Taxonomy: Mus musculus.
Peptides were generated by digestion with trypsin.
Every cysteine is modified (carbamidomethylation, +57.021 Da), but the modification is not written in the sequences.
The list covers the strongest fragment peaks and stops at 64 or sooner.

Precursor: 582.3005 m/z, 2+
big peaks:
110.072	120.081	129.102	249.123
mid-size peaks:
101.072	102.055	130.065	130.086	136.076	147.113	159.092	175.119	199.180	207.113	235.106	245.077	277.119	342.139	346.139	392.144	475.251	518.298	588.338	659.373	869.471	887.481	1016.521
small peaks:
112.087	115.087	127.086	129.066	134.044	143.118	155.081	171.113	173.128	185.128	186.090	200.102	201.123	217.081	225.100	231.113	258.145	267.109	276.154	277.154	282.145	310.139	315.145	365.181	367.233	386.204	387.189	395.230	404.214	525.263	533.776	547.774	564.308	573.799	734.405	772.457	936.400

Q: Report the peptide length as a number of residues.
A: Length: 10 residues.

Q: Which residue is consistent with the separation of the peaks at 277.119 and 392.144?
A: The peaks are 115.025 apart, matching serine (S) with formylation with residue mass 115.027.

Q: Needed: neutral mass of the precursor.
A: Neutral mass = 2 × (m/z − 1.00728) = 1162.586 Da.

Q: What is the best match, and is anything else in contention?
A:
  FES[+27.9949]IAIAQEK	90%

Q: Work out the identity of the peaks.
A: 147.113 y1, 276.154 y2, 404.214 y3, 475.251 y4, 588.338 y5, 659.373 y6, 772.457 y7, 887.481 y8, 1016.521 y9, 277.119 b2, 392.144 b3, 129.102 y1-H2O, 130.086 y1-NH3, 258.145 y2-H2O, 386.204 y3-H2O, 387.189 y3-NH3, 869.471 y8-H2O, 249.123 a2, 185.128 int(IA), 200.102 int(AQ), 217.081 int(ES[+27.9949]-CO), 245.077 int(ES[+27.9949]), 101.072 imm Q, 102.055 imm E, 120.081 imm F

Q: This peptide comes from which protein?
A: Transmembrane protein 65 (Tmem65, Q4VAE3), residues 88 to 97.

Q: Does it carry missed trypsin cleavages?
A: Missed cleavages: none.

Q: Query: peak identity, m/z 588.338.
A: The ion at m/z 588.338 is y5, corresponding to the last 5 residues (IAQEK), charge 1+.